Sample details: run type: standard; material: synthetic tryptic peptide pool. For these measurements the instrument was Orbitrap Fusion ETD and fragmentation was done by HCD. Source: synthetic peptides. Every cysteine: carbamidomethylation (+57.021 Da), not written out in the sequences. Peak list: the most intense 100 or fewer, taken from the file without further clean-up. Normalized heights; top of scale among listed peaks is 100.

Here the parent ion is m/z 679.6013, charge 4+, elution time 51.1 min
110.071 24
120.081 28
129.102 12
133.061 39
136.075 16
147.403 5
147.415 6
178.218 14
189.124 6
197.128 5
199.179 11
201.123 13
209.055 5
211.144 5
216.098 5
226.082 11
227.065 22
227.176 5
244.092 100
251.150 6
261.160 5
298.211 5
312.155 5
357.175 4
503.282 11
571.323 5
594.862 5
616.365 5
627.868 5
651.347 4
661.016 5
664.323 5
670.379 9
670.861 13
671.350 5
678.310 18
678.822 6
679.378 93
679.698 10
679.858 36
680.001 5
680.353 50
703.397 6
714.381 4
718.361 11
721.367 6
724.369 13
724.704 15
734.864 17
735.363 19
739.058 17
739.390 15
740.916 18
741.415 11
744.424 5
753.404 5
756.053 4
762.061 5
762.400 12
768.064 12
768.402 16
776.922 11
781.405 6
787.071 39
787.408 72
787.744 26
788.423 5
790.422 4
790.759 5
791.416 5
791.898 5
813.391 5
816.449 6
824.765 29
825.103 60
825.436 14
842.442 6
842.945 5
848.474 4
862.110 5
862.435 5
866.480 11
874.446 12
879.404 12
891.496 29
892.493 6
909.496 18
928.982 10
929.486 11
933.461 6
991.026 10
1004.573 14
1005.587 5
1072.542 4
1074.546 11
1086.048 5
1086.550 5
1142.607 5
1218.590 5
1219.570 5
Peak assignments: y2 189.124, y5 503.282, y6 616.365, y7 744.424, y8 891.496, y9 1004.573, y10²⁺ 571.323, y11²⁺ 627.868, y13²⁺ 740.916, y16²⁺ 909.496, y17²⁺ 991.026, y17³⁺ 661.016, y19³⁺ 739.058, y20³⁺ 768.064, y21³⁺ 787.071, y22³⁺ 824.765, b2 244.092, b3 357.175, y20-H2O²⁺ 1142.607, b2-H2O 226.082, b2-NH3 227.065, a2 216.098, internal LP 211.144, internal HL 251.150, internal IF 261.160, H immonium 110.071, F immonium 120.081, Y immonium 136.075, y19³⁺ 13C 739.390, y13²⁺ 13C 741.415, y20³⁺ 13C 768.402, y21³⁺ 13C 787.408, y21³⁺ 13C2 787.744, y22³⁺ 13C 825.103, y22³⁺ 13C2 825.436, y8 13C 892.493, y9 13C 1005.587
Best candidate: DQLGSSFYSHLPELHIFQIKGEIG
Match confidence: 99%
Formula: C125H187N31O37 | Explained intensity: 50% | Backbone bonds with an ion: 15 of 23 | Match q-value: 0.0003 | Residues whose order the peaks leave open: D1-Q2, S6-F7, S9-L11, P12-E13, K20-E22, I23-G24